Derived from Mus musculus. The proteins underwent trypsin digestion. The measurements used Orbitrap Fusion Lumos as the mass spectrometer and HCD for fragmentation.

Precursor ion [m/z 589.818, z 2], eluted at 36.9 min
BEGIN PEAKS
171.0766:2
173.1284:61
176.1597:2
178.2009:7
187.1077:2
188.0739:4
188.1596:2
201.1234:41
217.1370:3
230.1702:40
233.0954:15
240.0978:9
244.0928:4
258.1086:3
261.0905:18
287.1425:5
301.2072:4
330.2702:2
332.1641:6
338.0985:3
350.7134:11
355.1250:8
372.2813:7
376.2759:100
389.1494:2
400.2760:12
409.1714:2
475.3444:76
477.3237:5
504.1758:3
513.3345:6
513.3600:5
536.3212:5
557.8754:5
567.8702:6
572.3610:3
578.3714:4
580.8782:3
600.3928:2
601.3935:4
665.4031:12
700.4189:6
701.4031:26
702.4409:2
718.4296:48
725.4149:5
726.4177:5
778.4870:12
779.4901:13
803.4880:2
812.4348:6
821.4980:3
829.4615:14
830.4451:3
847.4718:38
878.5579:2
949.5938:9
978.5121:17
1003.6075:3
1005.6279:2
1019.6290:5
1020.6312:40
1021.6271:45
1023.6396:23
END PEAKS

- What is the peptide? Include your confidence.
  SLMEQDVK[+229.1629]
How sure: 0.98

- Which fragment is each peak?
  173.1284  a2+
201.1234  b2+
230.1702  cleaved tag
233.0954  internal ME-CO
240.0978  internal EQ-H2O
244.0928  internal QD
258.1086  internal EQ
261.0905  internal ME
332.1641  b3+
350.7134  y4-H2O++
376.2759  y1+
389.1494  internal MEQ
475.3444  y2+
504.1758  internal MEQD
572.3610  y3-H2O+
700.4189  y4-H2O+
701.4031  y4-NH3+
718.4296  y4+
829.4615  y5-H2O+
830.4451  y5-NH3+
847.4718  y5+
978.5121  y6+

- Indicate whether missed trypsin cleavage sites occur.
  No missed sites.

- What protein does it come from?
  Fermitin family homolog 2 (Fermt2, Q8CIB5), residues 258 to 265.

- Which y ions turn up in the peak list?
  y1, y2, y4, y5 and y6.